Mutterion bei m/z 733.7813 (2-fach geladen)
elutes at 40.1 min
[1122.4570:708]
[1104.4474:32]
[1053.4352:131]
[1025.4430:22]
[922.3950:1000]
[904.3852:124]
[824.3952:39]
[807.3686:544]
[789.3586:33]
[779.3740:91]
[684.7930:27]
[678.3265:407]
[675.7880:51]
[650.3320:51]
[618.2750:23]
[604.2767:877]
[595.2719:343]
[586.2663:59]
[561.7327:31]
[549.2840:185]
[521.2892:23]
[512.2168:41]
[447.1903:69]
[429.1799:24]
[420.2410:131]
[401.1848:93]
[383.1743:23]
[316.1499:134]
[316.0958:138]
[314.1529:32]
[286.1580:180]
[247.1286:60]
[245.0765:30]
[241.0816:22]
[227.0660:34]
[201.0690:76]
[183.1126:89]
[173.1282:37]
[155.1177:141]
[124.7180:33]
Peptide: [+304.2071]-DEEEDMS[+79.9663]LD, high, 99%
Chemical formula: C49[13C]7H89N10[15N]2O29PS | Precursor mass error: -0.8 ppm | Intensity explained: 61% | Bonds covered: 7 of 8 | Precursor neutral mass: 1465.548 Da | Order not shown by the fragments: L8-D9
Marked peaks:
247.1286	y2 +LD
420.2410	b1 +[+304.2071]-D
549.2840	b2 +E
678.3265	b3 +E
807.3686	b4 +E
922.3950	b5 +D
1053.4352	b6 +M
316.1499	y3-H3PO4
447.1903	y4-H3PO4
789.3586	b4-H2O
904.3852	b5-H2O
1122.4570	b7-H3PO4
521.2892	a2
650.3320	a3
779.3740	a4
1025.4430	a6
684.7930	p-H3PO4^2+
227.0660	int ED-H2O
245.0765	int ED

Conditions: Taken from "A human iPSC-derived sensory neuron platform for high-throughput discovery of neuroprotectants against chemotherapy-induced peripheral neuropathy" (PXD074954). Organism(s): Homo sapiens. Sample details: run type: fraction series; extract: Fe-NTA phosphopeptide enrichment; fraction: 13. Protease used: trypsin. Fragmentation: HCD; instrument: Orbitrap Ascend.